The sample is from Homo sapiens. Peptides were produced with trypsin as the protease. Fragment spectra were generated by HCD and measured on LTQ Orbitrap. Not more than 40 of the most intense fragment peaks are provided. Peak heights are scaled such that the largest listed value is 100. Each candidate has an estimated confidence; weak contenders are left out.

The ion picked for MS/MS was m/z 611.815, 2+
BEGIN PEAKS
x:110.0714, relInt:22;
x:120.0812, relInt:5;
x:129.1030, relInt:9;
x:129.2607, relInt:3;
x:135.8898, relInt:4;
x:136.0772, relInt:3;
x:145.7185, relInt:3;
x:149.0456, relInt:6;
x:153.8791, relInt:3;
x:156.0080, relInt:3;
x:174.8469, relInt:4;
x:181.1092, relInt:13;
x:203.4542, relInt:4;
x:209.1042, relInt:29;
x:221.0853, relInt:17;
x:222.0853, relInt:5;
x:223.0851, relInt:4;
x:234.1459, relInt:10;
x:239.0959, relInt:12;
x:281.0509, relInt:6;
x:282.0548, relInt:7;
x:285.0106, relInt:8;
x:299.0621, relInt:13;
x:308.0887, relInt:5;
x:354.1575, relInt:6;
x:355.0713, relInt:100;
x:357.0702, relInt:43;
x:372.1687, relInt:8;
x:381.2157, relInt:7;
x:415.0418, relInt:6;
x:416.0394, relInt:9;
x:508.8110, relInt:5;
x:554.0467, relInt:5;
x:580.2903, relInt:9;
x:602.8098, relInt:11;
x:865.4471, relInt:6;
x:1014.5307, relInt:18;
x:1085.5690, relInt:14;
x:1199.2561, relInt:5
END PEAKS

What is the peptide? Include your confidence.
HAYLQQTFSK (almost certain, 99%)

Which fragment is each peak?
234.1459 y(2)
381.2157 y(3)
1014.5307 y(8)
1085.5690 y(9)
209.1042 b(2)
372.1687 b(3)
129.1030 y(1)-H2O
354.1575 b(3)-H2O
181.1092 a(2)
602.8098 parent-H2O++
110.0714 immonium H
120.0812 immonium F
136.0772 immonium Y